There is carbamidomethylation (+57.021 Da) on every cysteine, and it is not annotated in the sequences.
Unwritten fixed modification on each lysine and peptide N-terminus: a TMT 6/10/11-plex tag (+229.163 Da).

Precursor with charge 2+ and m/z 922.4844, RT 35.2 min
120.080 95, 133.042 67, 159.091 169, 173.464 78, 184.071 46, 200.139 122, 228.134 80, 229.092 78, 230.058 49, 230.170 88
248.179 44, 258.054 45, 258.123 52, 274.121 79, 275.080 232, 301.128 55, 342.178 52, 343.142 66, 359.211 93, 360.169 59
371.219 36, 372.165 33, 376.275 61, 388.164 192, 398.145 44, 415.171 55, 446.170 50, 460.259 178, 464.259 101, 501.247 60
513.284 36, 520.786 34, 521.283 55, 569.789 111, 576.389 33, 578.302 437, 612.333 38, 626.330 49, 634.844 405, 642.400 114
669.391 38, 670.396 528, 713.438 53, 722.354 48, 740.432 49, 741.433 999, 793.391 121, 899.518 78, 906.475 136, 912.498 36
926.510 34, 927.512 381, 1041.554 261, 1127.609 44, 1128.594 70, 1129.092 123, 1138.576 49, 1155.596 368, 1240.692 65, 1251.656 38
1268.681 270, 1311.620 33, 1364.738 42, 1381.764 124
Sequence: ETPIAWNNLLCNIG
Certainty: high
Other possibilities: none
Modified residues: only the fixed ones
Formula: C79[13C]4H131N20[15N]O24S
Calculated mass: 1842.9501 Da
Intensity explained: 66%
Cleavages seen: 9 of 13
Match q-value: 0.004
Organism: Chaetomium thermophilum
Specificity: one end was not made by the enzyme
Stretches of unproven order: P3-I4, C11-G14
Peak labels: immonium C(cam) 133.04, immonium W 159.09, int NL-CO 200.14, int NL 228.13, int NN 229.09, tag ion 230.17, int AW 258.12, int LC 274.12, int CN 275.08, int WN 301.13, int NNL 342.18, b1 359.21, int AWN 372.17, int LCN 388.16, int WNN 415.17, y4-NH3 446.17, b2 460.26, int NLLC 501.25, a4 642.40, b4 670.40, a5 713.44, b5 741.43, a6 899.52, b6 927.51, b7 1041.55, a8 1127.61, b8-NH3 1138.58, b8 1155.60, a9 1240.69, b9-NH3 1251.66, b9 1268.68, b10-NH3 1364.74, b10 1381.76

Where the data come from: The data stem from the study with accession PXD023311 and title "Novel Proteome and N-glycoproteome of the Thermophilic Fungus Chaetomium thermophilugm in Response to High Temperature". In terms of species, the sample is from Thermochaetoides thermophila. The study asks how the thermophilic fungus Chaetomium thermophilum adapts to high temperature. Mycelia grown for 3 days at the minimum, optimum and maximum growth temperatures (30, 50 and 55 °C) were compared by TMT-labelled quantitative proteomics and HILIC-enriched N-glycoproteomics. Recorded for this sample: strain: CGMCC 3.17990; material: mycelium; medium: CCM medium; time: 3 days growth; temperature: 30, 50 and 55 °C mixed in one TMT set; fraction: 11. Enzymatic digestion was performed using trypsin. The peptide ions were fragmented by HCD; the mass spectrometer was Q Exactive Plus.